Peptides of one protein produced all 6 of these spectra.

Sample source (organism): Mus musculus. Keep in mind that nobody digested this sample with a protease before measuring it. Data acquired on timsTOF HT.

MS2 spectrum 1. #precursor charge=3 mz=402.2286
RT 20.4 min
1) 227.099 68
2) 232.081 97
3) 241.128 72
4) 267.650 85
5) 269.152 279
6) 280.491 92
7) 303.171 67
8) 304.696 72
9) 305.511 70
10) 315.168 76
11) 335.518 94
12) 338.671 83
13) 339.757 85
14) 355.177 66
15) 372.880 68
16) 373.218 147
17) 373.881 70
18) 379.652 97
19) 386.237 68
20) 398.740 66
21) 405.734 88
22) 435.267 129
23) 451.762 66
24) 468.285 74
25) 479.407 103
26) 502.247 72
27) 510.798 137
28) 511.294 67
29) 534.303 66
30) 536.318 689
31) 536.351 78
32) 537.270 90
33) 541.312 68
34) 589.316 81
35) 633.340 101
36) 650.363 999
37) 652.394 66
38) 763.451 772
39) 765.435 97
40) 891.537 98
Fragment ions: {"y3 +RFL": 435.27, "y4 +T": 536.32, "y5 +N": 650.36, "y6 +I": 763.45, "y7 +K": 891.54, "y8^2 +E": 510.80, "y5-NH3": 633.34, "y6-H2O^2": 373.22, "b5-H2O^2": 269.15, "int PEKI": 468.29}
Call: SPEKINTRFL
Confidence: 99%
Next best: none

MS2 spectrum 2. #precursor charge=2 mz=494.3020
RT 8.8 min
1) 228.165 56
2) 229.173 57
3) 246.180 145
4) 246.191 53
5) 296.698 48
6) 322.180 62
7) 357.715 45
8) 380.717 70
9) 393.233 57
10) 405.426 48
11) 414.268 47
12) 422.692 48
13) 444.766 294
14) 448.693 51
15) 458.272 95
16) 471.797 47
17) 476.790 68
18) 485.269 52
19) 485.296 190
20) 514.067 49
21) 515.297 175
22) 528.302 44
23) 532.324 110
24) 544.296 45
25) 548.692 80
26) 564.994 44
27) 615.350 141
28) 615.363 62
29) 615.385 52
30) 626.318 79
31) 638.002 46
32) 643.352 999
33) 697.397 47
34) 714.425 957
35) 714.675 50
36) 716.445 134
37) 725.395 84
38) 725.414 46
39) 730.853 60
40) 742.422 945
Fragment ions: {"y2 +KV": 246.18, "b4": 458.27, "b5 +G": 515.30, "b6 +Q": 643.35, "b6^2": 322.18, "b7 +V": 742.42, "b7-NH3": 725.40, "a7": 714.43, "prec-H2O^2": 485.30}
Call: RTVTGQVKV
Confidence: 98%
Next best: none

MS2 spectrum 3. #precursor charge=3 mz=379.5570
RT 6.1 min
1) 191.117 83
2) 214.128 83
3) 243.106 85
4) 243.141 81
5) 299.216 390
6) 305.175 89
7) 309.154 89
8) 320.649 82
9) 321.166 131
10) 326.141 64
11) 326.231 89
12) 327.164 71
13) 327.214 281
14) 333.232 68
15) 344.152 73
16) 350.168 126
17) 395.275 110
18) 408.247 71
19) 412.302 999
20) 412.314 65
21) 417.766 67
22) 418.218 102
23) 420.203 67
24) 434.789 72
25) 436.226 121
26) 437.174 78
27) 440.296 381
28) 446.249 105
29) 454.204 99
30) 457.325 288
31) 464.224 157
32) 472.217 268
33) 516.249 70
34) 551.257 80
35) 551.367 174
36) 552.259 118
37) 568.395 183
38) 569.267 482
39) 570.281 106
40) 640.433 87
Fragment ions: {"y2 +HS": 243.11, "y3 +T": 344.15, "y5 +GA": 472.22, "y6 +P": 569.27, "b2 +RG": 214.13, "b3 +I": 327.21, "b4 +I": 440.30, "b5 +K": 568.40, "b6^2 +P": 333.23, "y3-H2O": 326.14, "y5-H2O": 454.20, "y6-H2O": 551.26, "b5-NH3": 551.37, "a3": 299.22, "a4": 412.30, "int PGAT": 327.16, "int PGATH": 464.22}
Call: RGIIKPGATHS
Confidence: 99%
Next best: none

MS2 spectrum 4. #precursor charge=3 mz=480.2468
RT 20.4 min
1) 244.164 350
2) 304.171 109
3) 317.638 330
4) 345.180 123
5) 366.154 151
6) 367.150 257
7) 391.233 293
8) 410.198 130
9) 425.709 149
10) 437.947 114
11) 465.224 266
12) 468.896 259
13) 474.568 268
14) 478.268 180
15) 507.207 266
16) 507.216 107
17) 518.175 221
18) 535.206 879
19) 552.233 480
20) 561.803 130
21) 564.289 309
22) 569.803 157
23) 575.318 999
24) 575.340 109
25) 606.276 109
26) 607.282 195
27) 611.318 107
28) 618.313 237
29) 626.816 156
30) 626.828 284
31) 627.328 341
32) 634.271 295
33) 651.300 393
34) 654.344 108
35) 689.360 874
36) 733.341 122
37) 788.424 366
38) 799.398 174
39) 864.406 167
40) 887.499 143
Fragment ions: {"y2 +PK": 244.16, "y3 +F": 391.23, "y4 +S": 478.27, "y5 +P": 575.32, "y6 +N": 689.36, "y6^2": 345.18, "y7 +V": 788.42, "y8 +V": 887.50, "y10^2 +NH": 569.80, "y11^2 +N": 626.83, "b4": 552.23, "b5 +V": 651.30, "b7 +VN": 864.41, "y11-NH3^2": 618.31, "b4-NH3": 535.21, "b5-NH3": 634.27, "b5-NH3^2": 317.64, "b6-NH3": 733.34, "prec-NH3^3": 474.57, "int NNH": 366.15, "y11^2 isotope": 627.33}
Call: WNNHVVNPSFPK
Confidence: 99%
Next best: none

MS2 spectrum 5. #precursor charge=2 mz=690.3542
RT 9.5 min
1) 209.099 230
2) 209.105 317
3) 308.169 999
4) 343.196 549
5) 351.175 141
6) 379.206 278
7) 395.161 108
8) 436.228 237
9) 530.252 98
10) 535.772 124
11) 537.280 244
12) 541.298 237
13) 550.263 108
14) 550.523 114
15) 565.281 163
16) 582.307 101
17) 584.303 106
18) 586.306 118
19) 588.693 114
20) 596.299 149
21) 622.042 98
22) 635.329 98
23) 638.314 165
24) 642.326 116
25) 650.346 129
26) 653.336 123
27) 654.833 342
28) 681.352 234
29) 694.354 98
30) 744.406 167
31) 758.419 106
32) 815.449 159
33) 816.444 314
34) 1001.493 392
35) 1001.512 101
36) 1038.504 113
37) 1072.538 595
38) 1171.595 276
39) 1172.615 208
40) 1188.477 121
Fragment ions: {"y4": 343.20, "y8": 744.41, "y9 +A": 815.45, "y11 +GE": 1001.49, "y12 +A": 1072.54, "y13 +V": 1171.60, "y13^2": 586.31, "y14^2 +H": 654.83, "b2 +AH": 209.11, "b3 +V": 308.17, "b4 +A": 379.21, "b5 +G": 436.23, "b6 +E": 565.28, "b13^2": 596.30, "a6": 537.28, "prec-H2O^2": 681.35}
Call: AHVAGEAGSRTPGLG
Confidence: 99%
Next best: none

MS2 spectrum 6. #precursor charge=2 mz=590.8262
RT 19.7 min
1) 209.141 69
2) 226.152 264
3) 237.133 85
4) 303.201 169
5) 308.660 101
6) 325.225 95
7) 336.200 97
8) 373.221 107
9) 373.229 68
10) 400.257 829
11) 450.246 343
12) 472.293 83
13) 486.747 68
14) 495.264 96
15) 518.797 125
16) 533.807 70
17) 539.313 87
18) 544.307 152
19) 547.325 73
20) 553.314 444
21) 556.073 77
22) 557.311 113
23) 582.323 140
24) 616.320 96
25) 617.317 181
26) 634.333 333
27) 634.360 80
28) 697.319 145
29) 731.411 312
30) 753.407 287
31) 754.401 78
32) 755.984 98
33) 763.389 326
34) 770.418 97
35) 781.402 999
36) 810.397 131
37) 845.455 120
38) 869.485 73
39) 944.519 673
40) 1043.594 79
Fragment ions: {"y3 +KVG": 303.20, "y4 +P": 400.26, "y5 +F": 547.33, "y6 +S": 634.36, "y7 +P": 731.41, "y8 +N": 845.46, "y9 +V": 944.52, "y10 +V": 1043.59, "b2 +HV": 237.13, "b3 +V": 336.20, "b4 +N": 450.25, "b6 +PS": 634.33, "b7 +F": 781.40, "b10^2 +PKV": 553.31, "b6-H2O": 616.32, "b6-H2O^2": 308.66, "b7-H2O": 763.39, "b9-NH3^2": 495.26, "b10-H2O^2": 544.31, "a2": 209.14, "a7": 753.41, "prec-NH3^2": 582.32, "int PKV": 325.23, "int FPK": 373.22, "int FPKV": 472.29, "int PSFPK": 557.31}
Call: HVVNPSFPKVG
Confidence: 99%
Next best: none

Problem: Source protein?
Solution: Inactive pancreatic lipase-related protein 1 (Pnliprp1, Q5BKQ4).

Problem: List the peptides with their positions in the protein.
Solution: SPEKINTRFL (48-57), AHVAGEAGSRTPGLG (174-188), RTVTGQVKV (367-375), RGIIKPGATHS (391-401), WNNHVVNPSFPK (420-431), HVVNPSFPKVG (423-433).

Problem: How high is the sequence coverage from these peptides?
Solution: 59 of 473 residues; coverage 12%.